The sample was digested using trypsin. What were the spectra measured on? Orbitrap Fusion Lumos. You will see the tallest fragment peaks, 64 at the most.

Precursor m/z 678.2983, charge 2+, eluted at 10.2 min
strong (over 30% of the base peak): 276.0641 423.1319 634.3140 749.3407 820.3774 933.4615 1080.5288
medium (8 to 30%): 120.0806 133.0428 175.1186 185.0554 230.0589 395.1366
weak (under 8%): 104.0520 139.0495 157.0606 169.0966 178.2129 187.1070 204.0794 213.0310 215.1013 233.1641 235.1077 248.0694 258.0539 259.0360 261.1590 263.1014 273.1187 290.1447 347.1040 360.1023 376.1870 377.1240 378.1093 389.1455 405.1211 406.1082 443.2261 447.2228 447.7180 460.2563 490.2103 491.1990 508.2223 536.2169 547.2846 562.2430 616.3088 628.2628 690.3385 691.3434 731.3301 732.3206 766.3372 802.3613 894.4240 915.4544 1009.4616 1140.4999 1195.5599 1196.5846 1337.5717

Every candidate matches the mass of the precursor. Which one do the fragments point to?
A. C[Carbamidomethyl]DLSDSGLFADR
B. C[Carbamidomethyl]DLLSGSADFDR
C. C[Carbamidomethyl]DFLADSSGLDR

Option: C; peptide: C[Carbamidomethyl]DFLADSSGLDR.

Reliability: 99%
Ions assigned: 175.1186 -> y1 | 290.1447 -> y2 | 547.2846 -> y5 | 634.3140 -> y6 | 749.3407 -> y7 | 820.3774 -> y8 | 933.4615 -> y9 | 1080.5288 -> y10 | 1195.5599 -> y11 | 276.0641 -> b2 | 423.1319 -> b3 | 536.2169 -> b4 | 273.1187 -> y2-17 | 443.2261 -> y4-17 | 616.3088 -> y6-18 | 731.3301 -> y7-18 | 732.3206 -> y7-17 | 802.3613 -> y8-18 | 915.4544 -> y9-18 | 258.0539 -> b2-18 | 405.1211 -> b3-18 | 133.0428 -> a1 | 248.0694 -> a2 | 395.1366 -> a3 | 508.2223 -> a4 | 233.1641 -> internal FL-28 | 235.1077 -> internal DF-28 | 261.1590 -> internal FL | 263.1014 -> internal DF | 376.1870 -> internal DFL | 447.2228 -> internal DFLA | 120.0806 -> immonium F